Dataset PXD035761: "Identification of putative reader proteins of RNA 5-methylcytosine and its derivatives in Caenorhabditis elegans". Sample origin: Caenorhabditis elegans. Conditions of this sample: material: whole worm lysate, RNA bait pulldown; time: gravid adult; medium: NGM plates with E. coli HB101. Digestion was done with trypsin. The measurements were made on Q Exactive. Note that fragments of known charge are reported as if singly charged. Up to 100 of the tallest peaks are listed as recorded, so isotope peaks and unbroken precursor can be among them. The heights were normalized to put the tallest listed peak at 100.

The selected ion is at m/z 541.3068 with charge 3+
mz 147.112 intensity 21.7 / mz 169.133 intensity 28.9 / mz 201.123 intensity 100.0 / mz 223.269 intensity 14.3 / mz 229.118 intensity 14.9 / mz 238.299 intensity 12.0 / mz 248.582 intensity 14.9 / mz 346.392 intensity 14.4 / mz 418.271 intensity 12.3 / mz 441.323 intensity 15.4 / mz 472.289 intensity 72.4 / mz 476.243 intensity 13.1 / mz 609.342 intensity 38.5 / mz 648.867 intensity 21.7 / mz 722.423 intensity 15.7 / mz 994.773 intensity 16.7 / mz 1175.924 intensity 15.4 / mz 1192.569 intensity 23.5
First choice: DLPVGAAYLLHPSLR
How sure: 90%
Competing matches: none in contention
Molecular formula: C75H120N20O20
Cleavages seen: 5 of 14
Source protein: Uncharacterized protein R07G3.7 (R07G3.7, Q09424)
Organism: Caenorhabditis elegans
Neutral mass: 1620.899 Da
Stretches of unproven order: D1-L2, V4-L9, P12-R15
Fragment ions:
mz,ion
472.289,y4
609.342,y5
722.423,y6
648.867,y12^2+
229.118,b2
201.123,a2